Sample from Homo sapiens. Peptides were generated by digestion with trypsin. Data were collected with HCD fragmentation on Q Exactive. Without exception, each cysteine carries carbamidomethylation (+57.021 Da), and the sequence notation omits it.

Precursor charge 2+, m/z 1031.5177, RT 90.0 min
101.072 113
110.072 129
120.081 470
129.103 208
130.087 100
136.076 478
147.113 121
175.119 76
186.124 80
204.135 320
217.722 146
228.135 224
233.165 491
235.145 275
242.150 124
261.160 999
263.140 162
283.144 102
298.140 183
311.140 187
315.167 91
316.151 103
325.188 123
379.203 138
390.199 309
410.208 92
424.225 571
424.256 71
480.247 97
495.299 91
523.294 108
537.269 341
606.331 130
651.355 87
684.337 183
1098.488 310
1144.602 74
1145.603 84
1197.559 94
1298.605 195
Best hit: IFYVQLTVGNNEFFGEGK, 99%
Mods: none
Monoisotopic mass: 2061.0207 Da
Precursor error: +0.1 ppm
Backbone bonds with an ion: 12 of 17
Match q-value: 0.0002
From protein: Double-stranded RNA-binding protein Staufen homolog 2 (STAU2, Q9NUL3)
Protein positions: 145-162
Protein's organism: Homo sapiens
Assignments: 261.160 [b2]; 424.225 [b3]; 233.165 [a2]; 136.076 [imm(Y)]; 120.081 [imm(F)]; 537.269 [y5]; 204.135 [y2]; 1098.488 [y10]; 390.199 [y4]; 235.145 [int YV-CO]; 228.135 [int VQ]; 129.103 [y1-H2O]; 1298.605 [y12]; 311.140 [int FY]; 684.337 [y6]; 263.140 [int YV]; 242.150 [int QL]; 147.113 [y1]; 101.072 [imm(Q)]; 523.294 [b4]; 316.151 [y3-NH3]; 283.144 [int FY-CO]; 130.087 [y1-NH3]; 1197.559 [y11]; 410.208 [int FYV]; 495.299 [a4]; 315.167 [y3-H2O]; 651.355 [b5]; 186.124 [y2-H2O]